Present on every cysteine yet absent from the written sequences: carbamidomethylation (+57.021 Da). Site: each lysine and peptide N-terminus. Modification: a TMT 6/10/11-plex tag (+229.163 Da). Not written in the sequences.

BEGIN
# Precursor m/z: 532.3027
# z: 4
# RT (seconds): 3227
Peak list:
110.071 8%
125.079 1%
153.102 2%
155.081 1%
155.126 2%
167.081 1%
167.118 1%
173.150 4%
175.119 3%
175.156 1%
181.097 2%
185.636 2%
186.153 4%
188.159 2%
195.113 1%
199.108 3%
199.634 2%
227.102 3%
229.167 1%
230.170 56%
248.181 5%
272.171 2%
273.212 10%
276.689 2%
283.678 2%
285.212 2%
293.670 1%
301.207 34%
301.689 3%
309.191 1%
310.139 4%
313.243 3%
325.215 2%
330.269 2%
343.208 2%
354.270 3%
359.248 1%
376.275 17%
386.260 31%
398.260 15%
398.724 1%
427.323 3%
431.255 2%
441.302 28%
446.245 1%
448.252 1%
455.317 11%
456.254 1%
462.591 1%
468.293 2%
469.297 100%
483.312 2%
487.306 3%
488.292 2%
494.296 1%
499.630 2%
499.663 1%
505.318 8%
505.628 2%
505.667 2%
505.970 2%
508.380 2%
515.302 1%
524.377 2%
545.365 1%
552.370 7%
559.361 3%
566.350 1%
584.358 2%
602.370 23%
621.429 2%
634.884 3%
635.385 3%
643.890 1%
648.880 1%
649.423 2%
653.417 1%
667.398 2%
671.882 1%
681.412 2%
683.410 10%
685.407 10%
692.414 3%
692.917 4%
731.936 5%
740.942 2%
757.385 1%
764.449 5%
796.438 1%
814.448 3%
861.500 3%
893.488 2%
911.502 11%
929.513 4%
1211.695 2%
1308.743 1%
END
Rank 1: APAPPPKPET[+79.9663]PEK
Probability correct: 99%
Mods: phosphorylation on T10
Theoretical neutral mass: 2125.1793 Da
Mass error: +1.1 ppm
Share of listed intensity explained: 71%
Backbone bonds with an ion: 9 of 12
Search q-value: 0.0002
Protein: Proline-rich protein 12 (PRR12, Q9ULL5)
Residues: 1696-1708
Neutral mass: 2125.182 Da
Matched peaks:
469.297: b3
230.170: intact tag
301.207: b1
441.302: a3
602.370: y3
376.275: y1
398.260: b2
911.502: y6-H3PO4
455.317: PK internal
683.410: y8-H3PO4^2
685.407: y4-H3PO4
273.212: a1
505.318: y2
552.370: PPK internal
731.936: y9-H3PO4^2
199.108: PE-CO internal
227.102: PE internal
635.385: y7-H3PO4^2 13C
301.689: y3^2
634.884: y7-H3PO4^2
559.361: b7^2
427.323: PK-CO internal
487.306: y2-H2O
814.448: y5-H3PO4
488.292: y2-NH3
681.412: PKPE internal
649.423: PPPK internal
343.208: y4-H3PO4^2
584.358: y3-H2O
167.118: PP-CO internal
566.350: b4
195.113: PP internal
359.248: y1-NH3
456.254: y7^3

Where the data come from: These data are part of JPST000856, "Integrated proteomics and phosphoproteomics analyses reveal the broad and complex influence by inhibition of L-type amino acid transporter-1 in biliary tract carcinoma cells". Sample source (organism): Homo sapiens. Sample details: strain: HuCCT1; material: biliary tract cancer cells; extract: IMAC phosphopeptide enrichment. The peptides come from proteins digested with trypsin. MS/MS acquired on Q Exactive.